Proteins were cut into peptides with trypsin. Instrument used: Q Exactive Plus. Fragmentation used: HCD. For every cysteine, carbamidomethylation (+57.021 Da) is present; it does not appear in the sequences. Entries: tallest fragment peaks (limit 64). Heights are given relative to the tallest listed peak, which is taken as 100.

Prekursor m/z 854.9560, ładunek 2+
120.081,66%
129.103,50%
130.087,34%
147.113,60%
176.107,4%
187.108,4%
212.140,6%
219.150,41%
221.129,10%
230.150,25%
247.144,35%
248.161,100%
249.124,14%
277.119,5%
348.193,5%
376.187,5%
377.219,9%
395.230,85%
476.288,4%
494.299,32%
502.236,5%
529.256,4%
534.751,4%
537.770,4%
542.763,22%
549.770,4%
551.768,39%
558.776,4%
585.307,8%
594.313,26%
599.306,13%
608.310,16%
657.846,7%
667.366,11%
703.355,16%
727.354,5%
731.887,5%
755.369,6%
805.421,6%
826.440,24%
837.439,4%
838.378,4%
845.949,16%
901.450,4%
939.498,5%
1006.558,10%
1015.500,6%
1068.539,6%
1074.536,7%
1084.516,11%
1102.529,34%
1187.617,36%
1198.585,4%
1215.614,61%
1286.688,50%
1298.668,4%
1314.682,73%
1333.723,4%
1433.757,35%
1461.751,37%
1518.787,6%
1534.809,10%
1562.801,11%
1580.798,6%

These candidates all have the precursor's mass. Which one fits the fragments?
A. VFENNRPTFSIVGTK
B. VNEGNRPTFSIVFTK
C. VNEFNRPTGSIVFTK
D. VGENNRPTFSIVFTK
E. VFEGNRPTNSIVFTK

E: VFEGNRPTNSIVFTK. Matched b and y fragment ions: 10 for A, 14 for B, 14 for C, 14 for D and 22 for E.

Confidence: very high, 99%
Fragment matches:
mz,ion
120.081,imm(F)
129.103,y(1)-H2O
130.087,y(1)-NH3
147.113,y(1)
219.150,a(2)
221.129,internal FT-CO
230.150,y(2)-H2O
247.144,b(2)
248.161,y(2)
249.124,internal FT
277.119,internal FE
348.193,a(3)
376.187,b(3)
377.219,y(3)-H2O
395.230,y(3)
476.288,y(4)-H2O
494.299,y(4)
542.763,b(10)-H2O++
551.768,b(10)++
599.306,b(11)-H2O++
608.310,b(11)++
657.846,b(12)++
667.366,y(12)++
703.355,b(6)
731.887,y(13)++
805.421,y(14)++
845.949,precursor-H2O++
901.450,b(8)
1006.558,y(9)
1015.500,b(9)
1074.536,a(10)
1084.516,b(10)-H2O
1102.529,b(10)
1187.617,a(11)
1198.585,b(11)-NH3
1215.614,b(11)
1286.688,a(12)
1314.682,b(12)
1333.723,y(12)
1433.757,a(13)
1461.751,b(13)
1534.809,a(14)
1562.801,b(14)